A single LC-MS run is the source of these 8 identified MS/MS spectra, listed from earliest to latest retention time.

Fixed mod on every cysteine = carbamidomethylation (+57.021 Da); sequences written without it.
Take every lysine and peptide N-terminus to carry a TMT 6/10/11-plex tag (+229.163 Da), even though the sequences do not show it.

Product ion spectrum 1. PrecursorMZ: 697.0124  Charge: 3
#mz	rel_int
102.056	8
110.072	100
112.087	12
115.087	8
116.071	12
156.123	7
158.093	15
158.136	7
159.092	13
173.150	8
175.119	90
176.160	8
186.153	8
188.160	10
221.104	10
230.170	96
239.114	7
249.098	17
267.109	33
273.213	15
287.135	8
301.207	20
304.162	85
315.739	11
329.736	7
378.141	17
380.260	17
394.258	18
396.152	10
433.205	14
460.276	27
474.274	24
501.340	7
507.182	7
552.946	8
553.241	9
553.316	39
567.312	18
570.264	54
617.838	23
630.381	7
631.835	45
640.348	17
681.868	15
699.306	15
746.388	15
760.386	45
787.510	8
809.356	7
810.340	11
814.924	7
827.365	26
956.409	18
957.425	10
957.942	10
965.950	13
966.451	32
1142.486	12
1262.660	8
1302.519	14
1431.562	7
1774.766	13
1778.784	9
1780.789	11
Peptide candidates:
1) AKECWEQEHEER	99%
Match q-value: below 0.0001
Matched peaks: 102.06 (imm E), 110.07 (imm H), 112.09 (imm R-NH3), 158.09 (y1-NH3), 159.09 (imm W), 175.12 (y1), 230.17 (tag ion), 239.11 (EH-CO internal), 249.10 (EH-H2O internal), 267.11 (EH internal), 273.21 (a1), 287.14 (y2-NH3), 301.21 (b1), 304.16 (y2), 329.74 (b2(2+)), 378.14 (EHE-H2O internal), 394.26 (b3(2+)), 396.15 (EHE internal), 433.21 (y3), 474.27 (b4(2+)), 553.24 (y4-NH3), 567.31 (b5(2+)), 570.26 (y4), 631.84 (b6(2+)), 699.31 (y5), 760.39 (b8(2+)), 787.51 (b3), 809.36 (y6-H2O), 810.34 (y6-NH3), 827.37 (y6), 956.41 (y7), 1142.49 (y8), 1262.66 (b6), 1302.52 (y9), 1431.56 (y10)

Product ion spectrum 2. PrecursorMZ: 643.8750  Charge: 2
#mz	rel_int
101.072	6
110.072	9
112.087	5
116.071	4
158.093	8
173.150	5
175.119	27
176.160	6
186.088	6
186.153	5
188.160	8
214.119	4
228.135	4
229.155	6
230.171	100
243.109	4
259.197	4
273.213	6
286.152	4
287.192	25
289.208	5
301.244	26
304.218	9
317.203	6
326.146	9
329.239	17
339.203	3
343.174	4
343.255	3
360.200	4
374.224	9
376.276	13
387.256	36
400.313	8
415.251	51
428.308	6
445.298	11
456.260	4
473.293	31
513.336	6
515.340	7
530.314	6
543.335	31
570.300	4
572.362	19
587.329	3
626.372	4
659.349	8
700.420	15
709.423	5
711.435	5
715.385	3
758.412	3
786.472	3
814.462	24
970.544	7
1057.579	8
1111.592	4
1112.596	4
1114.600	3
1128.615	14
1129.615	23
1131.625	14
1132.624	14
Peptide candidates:
1) SGVVQNIGQR	99%
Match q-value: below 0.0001
Matched peaks: 101.07 (imm Q), 112.09 (imm R-NH3), 158.09 (y1-NH3), 175.12 (y1), 230.17 (tag ion), 286.15 (y2-NH3), 289.21 (a1), 317.20 (b1), 343.17 (y3-NH3), 360.20 (y3), 374.22 (b2), 445.30 (a3), 456.26 (y4-NH3), 473.29 (b3), 570.30 (y5-NH3), 572.36 (b4), 587.33 (y5), 700.42 (b5), 715.39 (y6), 786.47 (a6), 814.46 (b6), 970.54 (y9)

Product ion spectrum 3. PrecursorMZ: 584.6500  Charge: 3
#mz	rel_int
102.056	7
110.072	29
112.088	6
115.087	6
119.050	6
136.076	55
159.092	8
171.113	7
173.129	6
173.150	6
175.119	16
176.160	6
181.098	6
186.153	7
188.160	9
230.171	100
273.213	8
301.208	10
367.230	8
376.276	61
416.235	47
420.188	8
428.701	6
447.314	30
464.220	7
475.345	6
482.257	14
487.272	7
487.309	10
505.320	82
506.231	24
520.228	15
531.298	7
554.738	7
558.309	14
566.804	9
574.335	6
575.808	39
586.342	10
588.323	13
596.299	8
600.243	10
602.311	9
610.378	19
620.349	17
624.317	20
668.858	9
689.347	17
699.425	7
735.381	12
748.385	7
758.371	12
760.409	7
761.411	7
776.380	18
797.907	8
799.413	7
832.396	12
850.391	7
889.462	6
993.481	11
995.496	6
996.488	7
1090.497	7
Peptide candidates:
1) ADWSSLSRDEK	99%
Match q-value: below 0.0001
Matched peaks: 102.06 (imm E), 112.09 (imm R-NH3), 159.09 (imm W), 230.17 (tag ion), 273.21 (a1), 301.21 (b1), 376.28 (y1), 416.24 (b2), 487.31 (y2-H2O), 505.32 (y2), 566.80 (b8(2+)), 602.31 (b3), 620.35 (y3), 624.32 (b9(2+)), 668.86 (y9(2+)), 689.35 (b4), 748.39 (a5), 758.37 (b5-H2O), 776.38 (b5), 889.46 (b6)

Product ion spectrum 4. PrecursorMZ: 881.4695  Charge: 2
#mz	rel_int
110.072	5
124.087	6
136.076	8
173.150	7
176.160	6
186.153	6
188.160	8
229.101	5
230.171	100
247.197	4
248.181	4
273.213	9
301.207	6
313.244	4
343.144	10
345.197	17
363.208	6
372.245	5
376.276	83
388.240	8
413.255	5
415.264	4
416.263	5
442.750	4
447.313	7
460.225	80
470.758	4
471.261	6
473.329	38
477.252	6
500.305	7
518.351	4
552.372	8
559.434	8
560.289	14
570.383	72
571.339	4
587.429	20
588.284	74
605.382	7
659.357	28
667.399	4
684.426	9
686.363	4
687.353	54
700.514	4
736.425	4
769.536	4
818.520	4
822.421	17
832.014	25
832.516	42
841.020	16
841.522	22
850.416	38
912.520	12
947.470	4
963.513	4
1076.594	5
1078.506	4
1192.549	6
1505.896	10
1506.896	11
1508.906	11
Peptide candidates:
1) DDQVYPMNPPK	99%
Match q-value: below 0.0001
Matched peaks: 136.08 (imm Y), 229.10 (PM internal), 230.17 (tag ion), 343.14 (PMN internal), 345.20 (b1), 376.28 (y1), 460.23 (b2), 473.33 (y2), 552.37 (y3-H2O), 560.29 (a3), 570.38 (y3), 588.28 (b3), 659.36 (a4), 667.40 (y4-NH3), 684.43 (y4), 687.35 (b4), 822.42 (a5), 850.42 (b5), 912.52 (y6), 947.47 (b6), 1078.51 (b7), 1192.55 (b8)

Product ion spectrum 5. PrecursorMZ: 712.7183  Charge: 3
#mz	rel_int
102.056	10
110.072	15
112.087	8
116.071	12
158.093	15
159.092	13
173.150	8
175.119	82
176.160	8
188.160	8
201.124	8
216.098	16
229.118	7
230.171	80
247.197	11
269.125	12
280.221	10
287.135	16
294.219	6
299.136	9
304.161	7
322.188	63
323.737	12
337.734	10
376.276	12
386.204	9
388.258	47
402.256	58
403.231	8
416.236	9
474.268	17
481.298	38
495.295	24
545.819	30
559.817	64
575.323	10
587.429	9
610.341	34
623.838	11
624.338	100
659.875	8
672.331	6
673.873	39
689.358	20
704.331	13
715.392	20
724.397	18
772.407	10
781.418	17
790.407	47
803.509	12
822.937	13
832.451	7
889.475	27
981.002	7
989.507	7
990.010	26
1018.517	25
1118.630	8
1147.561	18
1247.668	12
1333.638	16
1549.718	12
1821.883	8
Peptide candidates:
1) KSEWEEVTNTAVER	99%
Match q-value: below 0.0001
Matched peaks: 102.06 (imm E), 112.09 (imm R-NH3), 158.09 (y1-NH3), 159.09 (imm W), 175.12 (y1), 201.12 (VT internal), 216.10 (TN internal), 229.12 (EV internal), 230.17 (tag ion), 287.14 (y2-NH3), 294.22 (b1(2+)), 304.16 (y2), 337.73 (b2(2+)), 386.20 (y3-NH3), 402.26 (b3(2+)), 403.23 (y3), 474.27 (y4), 495.30 (b4(2+)), 559.82 (b5(2+)), 587.43 (b1), 624.34 (b6(2+)), 672.33 (y6-NH3), 673.87 (b7(2+)), 689.36 (y6), 715.39 (b8-H2O(2+)), 724.40 (b8(2+)), 781.42 (b9(2+)), 790.41 (y7), 803.51 (b3), 822.94 (b10-H2O(2+)), 889.48 (y8), 1018.52 (y9), 1118.63 (b5), 1147.56 (y10), 1247.67 (b6), 1333.64 (y11), 1549.72 (y13)

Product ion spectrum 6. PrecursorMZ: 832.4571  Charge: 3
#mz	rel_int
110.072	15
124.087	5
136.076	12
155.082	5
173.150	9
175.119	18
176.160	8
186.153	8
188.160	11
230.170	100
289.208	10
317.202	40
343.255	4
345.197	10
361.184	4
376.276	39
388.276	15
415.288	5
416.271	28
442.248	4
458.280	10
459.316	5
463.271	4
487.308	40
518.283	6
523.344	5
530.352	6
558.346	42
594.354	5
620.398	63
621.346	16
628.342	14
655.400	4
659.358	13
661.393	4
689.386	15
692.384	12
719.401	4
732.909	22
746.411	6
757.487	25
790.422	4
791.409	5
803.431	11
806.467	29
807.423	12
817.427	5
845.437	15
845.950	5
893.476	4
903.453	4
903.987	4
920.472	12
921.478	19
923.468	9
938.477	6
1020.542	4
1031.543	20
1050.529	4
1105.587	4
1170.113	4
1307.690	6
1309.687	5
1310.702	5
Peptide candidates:
1) SVAAMGGIDGKEDGEPFK	99%
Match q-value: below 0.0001
Matched peaks: 230.17 (tag ion), 289.21 (a1), 317.20 (b1), 376.28 (y1), 388.28 (a2), 415.29 (GK internal), 416.27 (b2), 459.32 (a3), 487.31 (b3), 523.34 (y2), 530.35 (a4), 558.35 (b4), 620.40 (y3), 659.36 (DGKE internal), 661.39 (a5), 689.39 (b5), 732.91 (y9(2+)), 746.41 (b6), 790.42 (y10(2+)), 803.43 (b7), 806.47 (y5), 903.99 (y13(2+)), 938.48 (b15(2+)), 1031.54 (b9), 1050.53 (y7)

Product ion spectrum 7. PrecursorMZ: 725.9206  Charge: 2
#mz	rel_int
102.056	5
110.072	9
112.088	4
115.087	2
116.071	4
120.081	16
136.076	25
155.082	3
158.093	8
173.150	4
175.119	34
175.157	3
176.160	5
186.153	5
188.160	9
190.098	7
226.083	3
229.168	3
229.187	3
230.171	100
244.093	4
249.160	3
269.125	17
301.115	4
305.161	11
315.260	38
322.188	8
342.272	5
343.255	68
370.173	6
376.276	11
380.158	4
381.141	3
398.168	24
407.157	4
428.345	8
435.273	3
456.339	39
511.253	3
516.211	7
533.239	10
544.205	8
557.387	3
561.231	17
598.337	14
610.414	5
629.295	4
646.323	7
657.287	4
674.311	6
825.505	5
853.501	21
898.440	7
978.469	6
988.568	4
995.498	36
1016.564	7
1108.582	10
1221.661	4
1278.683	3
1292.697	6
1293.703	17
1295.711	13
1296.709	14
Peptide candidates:
1) LLPGNEYIFR	99%
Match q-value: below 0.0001
Matched peaks: 102.06 (imm E), 112.09 (imm R-NH3), 120.08 (imm F), 136.08 (imm Y), 155.08 (PG internal), 158.09 (y1-NH3), 175.12 (y1), 226.08 (NE-H2O internal), 230.17 (tag ion), 244.09 (NE internal), 269.13 (PGN internal), 301.12 (GNE internal), 305.16 (y2-NH3), 315.26 (a1), 322.19 (y2), 343.26 (b1), 398.17 (PGNE internal), 407.16 (NEY internal), 428.35 (a2), 435.27 (y3), 456.34 (b2), 561.23 (PGNEY internal), 598.34 (y4), 610.41 (b4), 825.51 (a6), 853.50 (b6), 898.44 (y7), 978.47 (y8-NH3), 988.57 (a7), 995.50 (y8), 1016.56 (b7), 1108.58 (y9)

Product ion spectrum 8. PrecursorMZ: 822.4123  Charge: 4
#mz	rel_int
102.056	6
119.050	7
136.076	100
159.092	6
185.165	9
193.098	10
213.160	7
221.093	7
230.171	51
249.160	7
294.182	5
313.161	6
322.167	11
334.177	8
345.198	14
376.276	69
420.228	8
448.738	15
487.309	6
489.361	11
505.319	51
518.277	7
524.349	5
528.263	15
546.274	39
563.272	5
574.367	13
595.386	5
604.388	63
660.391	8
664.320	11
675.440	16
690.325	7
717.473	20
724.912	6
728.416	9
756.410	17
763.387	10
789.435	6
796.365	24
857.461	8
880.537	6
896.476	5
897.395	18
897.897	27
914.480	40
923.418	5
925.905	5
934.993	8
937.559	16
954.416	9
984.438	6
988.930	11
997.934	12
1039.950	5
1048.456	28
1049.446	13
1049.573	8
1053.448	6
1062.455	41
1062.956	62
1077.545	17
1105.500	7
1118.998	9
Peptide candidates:
1) DSMTVCWNRPDSDGGSEIIGYIVEK	99%
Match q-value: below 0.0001
Matched peaks: 102.06 (imm E), 136.08 (imm Y), 159.09 (imm W), 185.17 (IV-CO internal), 193.10 (GY-CO internal), 213.16 (IV internal), 221.09 (GY internal), 230.17 (tag ion), 294.18 (y3-NH3(2+)), 334.18 (IGY internal), 345.20 (b1), 376.28 (y1), 487.31 (y2-H2O), 505.32 (y2), 563.27 (b3), 604.39 (y3), 664.32 (b4), 690.33 (b9(2+)), 717.47 (y4), 763.39 (b5), 796.37 (b11(2+)), 880.54 (y5), 897.40 (b13(2+)), 897.90 (b13(2+) 13C), 923.42 (b6), 925.91 (b14(2+)), 937.56 (y6), 954.42 (b15(2+)), 988.93 (b16-H2O(2+)), 997.93 (b16(2+)), 1053.45 (b17-H2O(2+)), 1062.46 (b17(2+)), 1062.96 (b17(2+) 13C), 1119.00 (b18(2+))

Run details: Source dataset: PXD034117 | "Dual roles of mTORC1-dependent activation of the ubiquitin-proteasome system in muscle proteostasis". Organism(s): Mus musculus. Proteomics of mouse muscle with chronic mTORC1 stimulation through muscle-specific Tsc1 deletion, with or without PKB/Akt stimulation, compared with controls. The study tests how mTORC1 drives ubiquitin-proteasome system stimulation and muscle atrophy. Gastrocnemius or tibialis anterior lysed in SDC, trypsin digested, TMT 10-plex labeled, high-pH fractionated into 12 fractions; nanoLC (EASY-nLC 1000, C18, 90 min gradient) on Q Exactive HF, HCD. Sample conditions: material: skeletal muscle. Digestion was done with trypsin. The instrument in this experiment was Q Exactive HF.